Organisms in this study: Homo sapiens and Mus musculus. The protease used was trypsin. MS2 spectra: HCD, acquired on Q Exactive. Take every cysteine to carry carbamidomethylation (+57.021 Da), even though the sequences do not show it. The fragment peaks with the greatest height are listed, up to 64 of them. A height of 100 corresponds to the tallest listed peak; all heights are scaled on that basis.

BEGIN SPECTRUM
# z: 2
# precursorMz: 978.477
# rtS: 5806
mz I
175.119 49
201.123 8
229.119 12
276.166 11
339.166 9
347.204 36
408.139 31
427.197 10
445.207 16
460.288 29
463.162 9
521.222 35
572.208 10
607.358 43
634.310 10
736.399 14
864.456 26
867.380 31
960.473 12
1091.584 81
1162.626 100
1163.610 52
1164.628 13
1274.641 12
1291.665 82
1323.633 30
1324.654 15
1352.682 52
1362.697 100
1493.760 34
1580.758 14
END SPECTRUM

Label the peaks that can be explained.
y_1 = 175.119; y_2 = 276.166; y_3 = 347.204; y_4 = 460.288; y_5 = 607.358; y_6 = 736.399; y_7 = 864.456; y_9 = 1091.584; y_10 = 1162.626; y_11 = 1291.665; y_12 = 1362.697; y_14 = 1580.758; b_2 = 229.119; y_11-NH3 = 1274.641; b_4-H2O = 445.207; a_2 = 201.123

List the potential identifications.
LDFSMAEALNQEFLATR (prob. 0.90)